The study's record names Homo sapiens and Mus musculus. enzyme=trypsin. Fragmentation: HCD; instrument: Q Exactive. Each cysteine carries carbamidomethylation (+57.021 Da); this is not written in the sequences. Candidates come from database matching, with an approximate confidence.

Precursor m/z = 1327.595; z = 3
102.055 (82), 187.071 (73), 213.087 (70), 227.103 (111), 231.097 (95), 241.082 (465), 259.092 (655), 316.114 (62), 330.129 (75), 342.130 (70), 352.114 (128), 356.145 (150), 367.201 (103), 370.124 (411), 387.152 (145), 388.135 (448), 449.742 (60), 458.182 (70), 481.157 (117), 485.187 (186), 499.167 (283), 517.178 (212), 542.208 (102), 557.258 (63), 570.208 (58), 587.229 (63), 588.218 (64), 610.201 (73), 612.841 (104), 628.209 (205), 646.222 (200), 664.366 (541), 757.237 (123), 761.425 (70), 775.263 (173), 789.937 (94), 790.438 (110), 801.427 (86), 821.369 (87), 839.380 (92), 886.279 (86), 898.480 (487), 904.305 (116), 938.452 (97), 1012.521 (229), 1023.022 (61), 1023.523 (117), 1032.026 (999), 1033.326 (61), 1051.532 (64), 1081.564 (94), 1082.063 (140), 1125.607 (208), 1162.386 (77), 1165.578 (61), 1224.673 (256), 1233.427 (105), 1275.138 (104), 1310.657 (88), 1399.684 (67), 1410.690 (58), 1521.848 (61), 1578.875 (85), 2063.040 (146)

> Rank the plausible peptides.
EEEEEEEEEAEAGEEAVPEEEGPTVVLNPHPSLGYK 99%

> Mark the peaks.
a1 102.055; int GE 187.071; int PE 227.103; a2 231.097; b2-H2O 241.082; b2 259.092; int GEE 316.114; int EEA 330.129; int PEE 356.145; y3 367.201; b3-H2O 370.124; int EAGE 387.152; b3 388.135; y8²⁺ 449.742; int PEEE 485.187; b4-H2O 499.167; b4 517.178; int PEEEG 542.208; y11²⁺ 612.841; b5-H2O 628.209; b5 646.222; y6 664.366; y14²⁺ 761.425; b6 775.263; y15²⁺ 789.937; y15²⁺ iso1 790.438; y7 801.427; y8 898.480; b7 904.305; y9 1012.521; y19-H2O²⁺ 1023.022; y19-H2O²⁺ iso1 1023.523; y19²⁺ 1032.026; y20²⁺ 1081.564; y20²⁺ iso1 1082.063; y10 1125.607; b9 1162.386; y11 1224.673; b10 1233.427; y14 1521.848; y15 1578.875; y19 2063.040

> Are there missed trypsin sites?
None present.

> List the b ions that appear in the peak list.
b2, b3, b4, b5, b6, b7, b9 and b10.

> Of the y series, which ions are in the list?
y3, y6, y7, y8, y9, y10, y11, y14, y15, y19 and y20.